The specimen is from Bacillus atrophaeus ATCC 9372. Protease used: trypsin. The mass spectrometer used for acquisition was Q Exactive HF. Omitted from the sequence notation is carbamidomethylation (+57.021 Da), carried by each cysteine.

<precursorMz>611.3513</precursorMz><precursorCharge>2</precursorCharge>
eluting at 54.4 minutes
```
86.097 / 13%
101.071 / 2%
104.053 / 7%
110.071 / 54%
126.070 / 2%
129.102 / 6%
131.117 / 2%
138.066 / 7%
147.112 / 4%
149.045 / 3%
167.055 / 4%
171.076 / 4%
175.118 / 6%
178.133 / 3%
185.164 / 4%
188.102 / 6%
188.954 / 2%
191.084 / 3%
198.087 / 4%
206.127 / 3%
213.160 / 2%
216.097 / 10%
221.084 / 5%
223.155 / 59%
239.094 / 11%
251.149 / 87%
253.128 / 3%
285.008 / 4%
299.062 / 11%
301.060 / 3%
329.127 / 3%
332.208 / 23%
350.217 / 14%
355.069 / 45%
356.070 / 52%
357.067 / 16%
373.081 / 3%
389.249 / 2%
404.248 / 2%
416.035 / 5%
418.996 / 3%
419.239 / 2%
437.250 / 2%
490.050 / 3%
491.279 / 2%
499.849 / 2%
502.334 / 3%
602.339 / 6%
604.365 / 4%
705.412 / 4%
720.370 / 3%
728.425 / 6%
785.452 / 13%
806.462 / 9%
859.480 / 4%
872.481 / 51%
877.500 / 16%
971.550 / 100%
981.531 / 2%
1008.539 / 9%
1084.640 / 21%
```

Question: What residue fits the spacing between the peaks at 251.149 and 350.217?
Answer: The gap is 99.068, which matches valine (V), residue mass 99.068.

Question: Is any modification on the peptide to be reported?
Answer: No, none.

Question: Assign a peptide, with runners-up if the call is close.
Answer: HLVSGPEIITR (high)

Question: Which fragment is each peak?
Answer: immonium L/I = 86.097, immonium H = 110.071, y1 = 175.118, int. LV-CO = 185.164, int. LV = 213.160, a2 = 223.155, b2 = 251.149, b3-H2O = 332.208, b3 = 350.217, y3 = 389.249, b4-H2O = 419.239, b4 = 437.250, y4 = 502.334, precursor-H2O 2+ = 602.339, b7 = 720.370, y6 = 728.425, y7 = 785.452, y8 = 872.481, y9 = 971.550, y10 = 1084.640
Probable co-eluting peptide: NTMATTLSGTVK [z=2] - y1 = 147.112, b2 = 216.097, y4 = 404.248, y5 = 491.279, y6 = 604.365, y7 = 705.412, y8 = 806.462, y9 = 877.500, y10 = 1008.539